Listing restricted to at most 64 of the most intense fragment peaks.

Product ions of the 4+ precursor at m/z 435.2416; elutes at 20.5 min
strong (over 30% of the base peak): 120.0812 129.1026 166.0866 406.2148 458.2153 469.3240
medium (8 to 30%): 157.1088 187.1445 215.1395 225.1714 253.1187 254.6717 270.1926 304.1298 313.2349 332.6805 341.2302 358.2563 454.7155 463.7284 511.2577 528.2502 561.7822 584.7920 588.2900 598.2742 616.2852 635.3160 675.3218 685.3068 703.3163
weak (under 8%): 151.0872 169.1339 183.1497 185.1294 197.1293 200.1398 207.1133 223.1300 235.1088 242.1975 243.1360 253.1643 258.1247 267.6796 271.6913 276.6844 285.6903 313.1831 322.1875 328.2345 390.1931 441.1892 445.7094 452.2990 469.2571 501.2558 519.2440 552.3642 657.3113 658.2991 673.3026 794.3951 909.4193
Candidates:
* RLAKTLEDGERFRF	99%
Modified residues: none
Elemental formula: C77H124N24O22
Error: +2.9 ppm
Cleavages seen: 11 of 13
Protein match: Putative Outer membrane efflux protein (NITMOv2_4293, A0A0K2GI97)
Protein positions: 418-431
Taxon: Nitrospira moscoviensis
Precursor neutral mass: 1736.937 Da
Assigned peaks: 120.0812: F immonium | 166.0866: y1+ | 406.2148: y6++ | 469.3240: b4+ | 528.2502: y8++ | 584.7920: y9++ | 341.2302: b3+ | 187.1445: internal TL-CO | 313.2349: a3+ | 635.3160: y10++ | 463.7284: y7++ | 270.1926: b2+ | 215.1395: internal TL | 242.1975: a2+ | 452.2990: b4-NH3+ | 285.6903: b5++ | 519.2440: y8-H2O++ | 469.2571: y3+ | 909.4193: y7-NH3+ | 390.1931: y9+++ | 313.1831: y4++ | 253.1643: b2-NH3+ | 200.1398: internal AK | 276.6844: b5-H2O++ | 322.1875: y2+ | 794.3951: y6-NH3+ | 243.1360: internal LE | 185.1294: internal LA | 197.1293: internal TL-H2O | 552.3642: b5-H2O+

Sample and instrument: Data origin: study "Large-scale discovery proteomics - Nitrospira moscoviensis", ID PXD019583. This one is from Nitrospira moscoviensis. Sample details: strain: M-1; genome: NZ_CP011801.1; material: cells; medium: NOB mineral salts medium with nitrite; setting: membrane bioreactor, steady state; extract: membrane protein fraction (DDM solubilised). Enzyme used for proteolysis: chymotrypsin. MS/MS acquired on Q Exactive.